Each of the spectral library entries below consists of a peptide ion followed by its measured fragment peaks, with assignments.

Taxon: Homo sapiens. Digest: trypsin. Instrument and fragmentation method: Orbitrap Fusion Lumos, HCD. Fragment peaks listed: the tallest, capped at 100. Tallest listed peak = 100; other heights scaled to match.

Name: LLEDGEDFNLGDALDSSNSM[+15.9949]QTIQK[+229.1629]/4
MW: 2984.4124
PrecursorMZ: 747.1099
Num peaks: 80
120.0802 14 imm. F
136.0755 6
157.0590 2 int SS-18
159.8085 2
165.0680 2
171.0758 3
175.0713 2 int SS
178.3310 27
183.1125 3
185.1275 3 int AL
187.0708 6 int GE
187.1436 2 int TI-28
199.1800 23 a2
200.1397 2
202.0823 3 int SN
203.0654 3 int DS
212.1028 2
215.1391 3 int TI
227.1751 12 b2
229.1180 3 int LD
230.1697 18 intact tag
243.1320 3 int LE
243.6641 3
244.0919 6 int GDA
244.1569 4 y2-17(2+)
262.1156 4
286.1402 7 int LGD
300.1547 3 int DAL
302.0990 6 int EDG
328.9519 3
329.1825 3
336.9732 3
356.2209 3 b3
357.1769 4 int LGDA
359.1350 3 int M[+15.9949]QT-18
361.0708 2
376.1939 3
376.2759 55 y1
377.1484 6 int M[+15.9949]QT
415.1819 4 int LEDG
418.1336 5
471.2412 4 b4
473.3319 3
486.3195 6 y2-18
487.3088 20 y2-17
504.3347 100 y2
528.1570 5
545.3270 3
546.1769 4
566.4365 3
617.4185 42 y3
657.3133 5 b6
659.2570 4
681.8425 3
693.3918 4
693.8944 13
700.4529 4 y4-18
718.4651 33 y4
754.3071 4
754.4379 4
772.3350 13 b7
774.9294 5
775.4272 7
824.9659 6
828.5048 4 y5-18
829.5019 10 y5-17
846.5203 13 y5
849.3171 4
902.3422 4
919.3994 8 b8
920.3662 5
944.2314 4
993.5559 4 y6
1016.4077 4 b9-17
1033.4495 19 b9
1034.4381 6
1080.5814 6 y7
1130.6547 3
1146.5211 5 b10
1318.5944 4 b12
How sure: 0.99